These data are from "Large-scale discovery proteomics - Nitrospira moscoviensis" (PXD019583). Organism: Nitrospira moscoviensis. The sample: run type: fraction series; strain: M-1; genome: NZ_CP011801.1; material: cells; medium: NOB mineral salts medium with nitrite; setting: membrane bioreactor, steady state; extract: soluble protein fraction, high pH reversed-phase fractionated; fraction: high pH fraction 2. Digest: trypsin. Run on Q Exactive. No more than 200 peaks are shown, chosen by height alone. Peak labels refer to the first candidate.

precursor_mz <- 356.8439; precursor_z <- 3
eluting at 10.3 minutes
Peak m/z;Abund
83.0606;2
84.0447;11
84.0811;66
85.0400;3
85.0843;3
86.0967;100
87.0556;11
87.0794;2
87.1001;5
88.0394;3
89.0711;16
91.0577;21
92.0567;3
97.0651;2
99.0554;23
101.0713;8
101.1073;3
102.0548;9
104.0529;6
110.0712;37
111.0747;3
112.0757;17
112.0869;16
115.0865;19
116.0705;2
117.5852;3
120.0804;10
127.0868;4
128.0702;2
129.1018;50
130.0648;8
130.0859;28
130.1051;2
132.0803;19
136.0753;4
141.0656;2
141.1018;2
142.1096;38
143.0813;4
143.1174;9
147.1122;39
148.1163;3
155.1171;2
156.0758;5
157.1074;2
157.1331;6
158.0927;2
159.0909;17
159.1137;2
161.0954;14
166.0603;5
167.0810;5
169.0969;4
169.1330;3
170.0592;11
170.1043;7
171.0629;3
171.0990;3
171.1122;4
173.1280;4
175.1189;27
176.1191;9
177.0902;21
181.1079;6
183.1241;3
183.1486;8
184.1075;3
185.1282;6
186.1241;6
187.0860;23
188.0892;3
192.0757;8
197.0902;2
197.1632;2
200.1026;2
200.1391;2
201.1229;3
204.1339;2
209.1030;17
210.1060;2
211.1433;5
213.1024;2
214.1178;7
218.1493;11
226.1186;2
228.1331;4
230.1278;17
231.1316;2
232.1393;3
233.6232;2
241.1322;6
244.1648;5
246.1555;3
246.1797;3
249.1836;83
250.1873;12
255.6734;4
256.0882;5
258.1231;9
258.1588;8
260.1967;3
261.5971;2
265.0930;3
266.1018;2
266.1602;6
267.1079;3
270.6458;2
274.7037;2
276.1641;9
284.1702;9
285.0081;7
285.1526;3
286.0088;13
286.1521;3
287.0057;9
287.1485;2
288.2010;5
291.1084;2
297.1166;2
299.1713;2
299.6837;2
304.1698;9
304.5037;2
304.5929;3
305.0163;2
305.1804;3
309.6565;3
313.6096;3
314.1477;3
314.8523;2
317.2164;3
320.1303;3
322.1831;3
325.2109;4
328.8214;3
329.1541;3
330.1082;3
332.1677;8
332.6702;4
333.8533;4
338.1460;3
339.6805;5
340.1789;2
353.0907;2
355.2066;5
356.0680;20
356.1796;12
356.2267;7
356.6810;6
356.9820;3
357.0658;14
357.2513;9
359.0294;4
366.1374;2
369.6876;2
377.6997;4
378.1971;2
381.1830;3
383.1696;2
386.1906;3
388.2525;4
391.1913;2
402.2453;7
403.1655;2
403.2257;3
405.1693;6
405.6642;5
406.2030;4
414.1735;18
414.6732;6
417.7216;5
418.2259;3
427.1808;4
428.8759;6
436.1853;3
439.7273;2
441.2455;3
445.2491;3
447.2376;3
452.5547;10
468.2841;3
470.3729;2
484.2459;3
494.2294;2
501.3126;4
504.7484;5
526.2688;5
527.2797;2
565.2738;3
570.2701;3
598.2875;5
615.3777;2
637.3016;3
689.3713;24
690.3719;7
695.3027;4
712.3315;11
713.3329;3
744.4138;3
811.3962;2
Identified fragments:
m/z 147.1122: y1
m/z 284.1702: y2
m/z 355.2066: y3
m/z 484.2459: y4
m/z 598.2875: y5
m/z 712.3315: y6
m/z 811.3962: y7
m/z 406.2030: y7++
m/z 258.1231: b2
m/z 129.1018: y1-H2O
m/z 130.0859: y1-NH3
m/z 266.1602: y2-H2O
m/z 233.6232: y4-H2O++
m/z 695.3027: y6-NH3
m/z 230.1278: a2
m/z 84.0447: immonium E-H2O
m/z 84.0811: immonium K-NH3
m/z 87.0556: immonium N
m/z 101.1073: immonium K
m/z 102.0548: immonium E
m/z 110.0712: immonium H
m/z 159.0909: immonium W
m/z 85.0843: immonium K-NH3 13C
m/z 111.0747: immonium H 13C
m/z 130.1051: y1-H2O 13C
m/z 148.1163: y1 13C
m/z 231.1316: a2 13C
m/z 713.3329: y6 13C
Best match: AWVNNEAHK
Certainty: secure
Calculated mass: 1067.5148 Da; Precursor error: -4.6 ppm; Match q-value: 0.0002; From protein: Putative Acriflavine resistance protein A (NITMOv2_2411, A0A0K2GCZ0); Neutral mass: 1067.510 Da